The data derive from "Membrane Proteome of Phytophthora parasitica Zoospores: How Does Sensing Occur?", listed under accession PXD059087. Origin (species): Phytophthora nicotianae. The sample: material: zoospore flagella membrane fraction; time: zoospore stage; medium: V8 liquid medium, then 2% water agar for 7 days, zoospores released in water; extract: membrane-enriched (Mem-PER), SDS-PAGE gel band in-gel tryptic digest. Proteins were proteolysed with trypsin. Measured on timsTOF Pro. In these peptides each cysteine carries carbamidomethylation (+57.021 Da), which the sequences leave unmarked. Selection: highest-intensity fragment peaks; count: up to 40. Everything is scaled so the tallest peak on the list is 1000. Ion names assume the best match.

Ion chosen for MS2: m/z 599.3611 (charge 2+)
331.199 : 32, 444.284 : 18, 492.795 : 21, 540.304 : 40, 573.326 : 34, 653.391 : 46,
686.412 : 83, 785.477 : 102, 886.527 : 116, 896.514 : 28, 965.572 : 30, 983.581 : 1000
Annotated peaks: 331.199 is y3, 444.284 is y4, 540.304 is int PTVLE, 573.326 is y5, 653.391 is int PTVLEI, 686.412 is y6, 785.477 is y7, 886.527 is y8, 965.572 is y9-18, 983.581 is y9
Plausible peptides:
1. TIPTVLEIPSK	99%
Chemical formula: C55H96N12O17; Monoisotopic mass: 1196.7016 Da; Precursor error: +5.0 ppm; Bond coverage: 7 of 10; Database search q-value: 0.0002; Measured neutral mass: 1196.708 Da